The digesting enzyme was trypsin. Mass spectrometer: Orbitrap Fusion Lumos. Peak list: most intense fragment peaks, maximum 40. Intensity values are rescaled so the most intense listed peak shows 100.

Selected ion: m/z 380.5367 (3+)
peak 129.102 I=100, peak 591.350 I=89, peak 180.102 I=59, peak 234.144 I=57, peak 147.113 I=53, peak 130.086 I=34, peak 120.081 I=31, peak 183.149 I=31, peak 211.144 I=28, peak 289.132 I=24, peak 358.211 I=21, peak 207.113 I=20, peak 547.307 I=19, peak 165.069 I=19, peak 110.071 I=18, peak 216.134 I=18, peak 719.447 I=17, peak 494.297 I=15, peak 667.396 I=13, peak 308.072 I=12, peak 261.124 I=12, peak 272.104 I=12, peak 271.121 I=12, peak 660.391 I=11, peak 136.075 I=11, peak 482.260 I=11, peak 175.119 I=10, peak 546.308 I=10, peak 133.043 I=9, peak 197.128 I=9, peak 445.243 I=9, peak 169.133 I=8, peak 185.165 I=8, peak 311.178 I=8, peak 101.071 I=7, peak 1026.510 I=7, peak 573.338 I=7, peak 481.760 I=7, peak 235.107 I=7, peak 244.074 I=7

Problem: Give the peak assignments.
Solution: [(147.11, "y1"), (234.14, "y2"), (494.30, "y4"), (591.35, "y5"), (719.45, "y6"), (1026.51, "y8"), (261.12, "b2"), (129.10, "y1-H2O"), (130.09, "y1-NH3"), (216.13, "y2-H2O"), (573.34, "y5-H2O"), (197.13, "b2-CH4SO"), (358.21, "int PIF"), (445.24, "int PIFS"), (120.08, "imm. F"), (133.04, "imm. C(cam)")]

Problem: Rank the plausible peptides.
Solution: LM[Oxidation]C[Carbamidomethyl]KPIFSK
Confidence in the match: confident
Could also be: none found